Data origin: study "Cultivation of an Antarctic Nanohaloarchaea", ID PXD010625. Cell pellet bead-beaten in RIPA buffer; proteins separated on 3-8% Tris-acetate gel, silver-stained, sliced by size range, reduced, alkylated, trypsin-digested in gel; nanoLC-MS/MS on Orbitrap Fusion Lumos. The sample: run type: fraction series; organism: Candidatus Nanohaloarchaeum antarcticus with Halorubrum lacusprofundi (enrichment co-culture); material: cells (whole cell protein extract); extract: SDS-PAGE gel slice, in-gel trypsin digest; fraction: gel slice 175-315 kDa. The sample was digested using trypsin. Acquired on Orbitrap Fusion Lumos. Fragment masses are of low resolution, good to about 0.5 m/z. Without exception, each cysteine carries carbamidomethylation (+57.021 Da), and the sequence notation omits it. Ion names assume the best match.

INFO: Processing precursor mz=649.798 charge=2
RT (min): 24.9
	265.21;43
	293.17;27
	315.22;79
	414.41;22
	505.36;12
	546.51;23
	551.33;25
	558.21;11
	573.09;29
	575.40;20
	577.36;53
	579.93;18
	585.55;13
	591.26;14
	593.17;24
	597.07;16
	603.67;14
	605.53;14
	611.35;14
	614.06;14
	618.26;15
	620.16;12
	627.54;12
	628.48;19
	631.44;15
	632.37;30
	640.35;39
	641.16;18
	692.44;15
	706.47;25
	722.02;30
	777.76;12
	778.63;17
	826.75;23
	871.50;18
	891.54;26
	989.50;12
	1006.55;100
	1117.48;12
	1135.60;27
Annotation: 315.22 y3 +PAK, 414.41 y4 +V, 577.36 y5 +Y, 706.47 y6 +E, 891.54 y8 +GQ, 1006.55 y9 +D, 1135.60 y10 +E, 293.17 b2 +YE, 593.17 b5 +DGQ, 989.50 y9-NH3, 265.21 a2, 640.35 prec-H2O 2+
Peptide: YEDGQEYVPAK
Chance of being right: 99%
Theoretical neutral mass: 1297.5826 Da
Explained intensity: 49%
Bond coverage: 7 of 10